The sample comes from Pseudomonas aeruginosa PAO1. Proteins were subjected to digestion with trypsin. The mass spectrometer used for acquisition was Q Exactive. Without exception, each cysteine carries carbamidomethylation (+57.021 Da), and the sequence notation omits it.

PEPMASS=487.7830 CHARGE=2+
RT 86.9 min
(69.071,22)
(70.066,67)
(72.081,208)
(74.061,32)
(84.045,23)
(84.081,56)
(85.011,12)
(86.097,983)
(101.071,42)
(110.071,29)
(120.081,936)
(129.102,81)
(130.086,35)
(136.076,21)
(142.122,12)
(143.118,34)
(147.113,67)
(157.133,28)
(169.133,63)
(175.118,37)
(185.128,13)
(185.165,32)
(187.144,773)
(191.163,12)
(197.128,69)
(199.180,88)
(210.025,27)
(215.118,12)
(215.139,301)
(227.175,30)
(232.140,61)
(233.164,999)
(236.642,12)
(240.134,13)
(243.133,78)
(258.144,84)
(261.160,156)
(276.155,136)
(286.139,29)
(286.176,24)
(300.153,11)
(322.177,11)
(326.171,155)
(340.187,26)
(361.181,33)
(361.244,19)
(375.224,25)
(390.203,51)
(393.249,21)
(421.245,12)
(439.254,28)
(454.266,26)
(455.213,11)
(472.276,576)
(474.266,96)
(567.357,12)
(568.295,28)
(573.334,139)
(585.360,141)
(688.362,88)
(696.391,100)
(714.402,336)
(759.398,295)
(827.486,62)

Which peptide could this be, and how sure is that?
FIELPVEK, 0.99

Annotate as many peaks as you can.
- 233.164: a2
- 86.097: imm L/I
- 120.081: imm F
- 472.276: y4
- 714.402: y6
- 215.139: int. IE-CO
- 72.081: imm V
- 261.160: b2
- 326.171: int. PVE
- 585.360: y5
- 276.155: y2
- 696.391: y6-H2O
- 258.144: y2-H2O
- 129.102: y1-H2O
- 243.133: int. IE
- 197.128: int. PV
- 147.113: y1
- 70.066: imm P
- 169.133: int. PV-CO
- 827.486: y7
- 84.081: imm K-NH3
- 390.203: b3
- 130.086: y1-NH3
- 439.254: int. ELPV
- 454.266: y4-H2O
- 340.187: int. ELP
- 375.224: y3
- 84.045: imm E-H2O
- 236.642: y4 2+
- 322.177: int. ELP-H2O

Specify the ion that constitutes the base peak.
Ion a2 is the peak at m/z 233.164: the first 2 residues (FI), charge 1+, minus CO.